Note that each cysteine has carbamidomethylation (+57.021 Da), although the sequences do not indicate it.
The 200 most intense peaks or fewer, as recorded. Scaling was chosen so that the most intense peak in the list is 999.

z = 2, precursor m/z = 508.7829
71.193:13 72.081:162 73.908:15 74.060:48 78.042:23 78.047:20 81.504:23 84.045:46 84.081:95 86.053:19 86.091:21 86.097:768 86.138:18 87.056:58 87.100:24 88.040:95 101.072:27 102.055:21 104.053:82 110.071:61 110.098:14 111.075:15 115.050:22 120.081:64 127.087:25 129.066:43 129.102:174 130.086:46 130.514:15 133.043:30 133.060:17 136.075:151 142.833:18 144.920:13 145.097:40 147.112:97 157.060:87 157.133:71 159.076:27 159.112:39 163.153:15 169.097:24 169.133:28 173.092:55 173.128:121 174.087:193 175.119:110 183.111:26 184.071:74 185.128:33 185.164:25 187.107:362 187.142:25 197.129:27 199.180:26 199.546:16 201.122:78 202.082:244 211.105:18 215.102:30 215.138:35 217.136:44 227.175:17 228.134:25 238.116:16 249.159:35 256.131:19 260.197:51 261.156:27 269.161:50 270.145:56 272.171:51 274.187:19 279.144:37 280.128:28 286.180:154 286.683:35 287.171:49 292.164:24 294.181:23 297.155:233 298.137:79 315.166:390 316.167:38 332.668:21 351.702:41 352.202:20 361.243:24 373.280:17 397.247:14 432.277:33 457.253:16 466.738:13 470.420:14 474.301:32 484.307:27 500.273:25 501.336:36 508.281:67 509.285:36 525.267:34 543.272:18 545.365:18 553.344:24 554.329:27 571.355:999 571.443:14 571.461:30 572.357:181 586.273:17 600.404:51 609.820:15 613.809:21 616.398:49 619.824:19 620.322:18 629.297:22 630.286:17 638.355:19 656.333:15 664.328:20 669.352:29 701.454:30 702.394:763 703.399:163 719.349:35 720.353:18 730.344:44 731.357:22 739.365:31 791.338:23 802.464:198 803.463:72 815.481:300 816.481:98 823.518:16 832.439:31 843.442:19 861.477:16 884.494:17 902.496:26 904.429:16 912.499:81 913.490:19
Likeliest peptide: NSIMPTVVR - 0.99
Elemental formula: C43H77N13O13S | Calculated mass: 1015.5485 Da | Precursor mass error: +2.7 ppm | Intensity explained: 58% | Source protein: Pyrophosphate--fructose 6-phosphate 1-phosphotransferase (pfp, A0A944M957) | Order not shown by the fragments: N1-S2, T6-V7
Annotated peaks: imm(V) = 72.081, imm(T) = 74.060, imm(L/I) = 86.097, a1 = 87.056, imm(L/I) 13C = 87.100, imm(M) = 104.053, int SI-28 = 173.128, a2 = 174.087, y1 = 175.119, int SI-18 = 183.111, b2-18 = 184.071, int SI = 201.122, b2 = 202.082, y2 = 274.187, y5(2+) = 286.180, y5(2+) 13C = 286.683, a3 = 287.171, b3-18 = 297.155, b3-17 = 298.137, b3 = 315.166, b3 13C = 316.167, y6(2+) = 351.702, y6(2+) 13C = 352.202, int PTVV = 397.247, y4 = 474.301, p-17(2+) = 500.273, y5-18 = 553.344, y5-17 = 554.329, y5 = 571.355, y5 13C = 572.357, y6 = 702.394, y6 13C = 703.399, y7 = 815.481, y7 13C = 816.481, y8-18 = 884.494

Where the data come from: Digestion: trypsin. How were the spectra acquired? On Q Exactive HF, using HCD.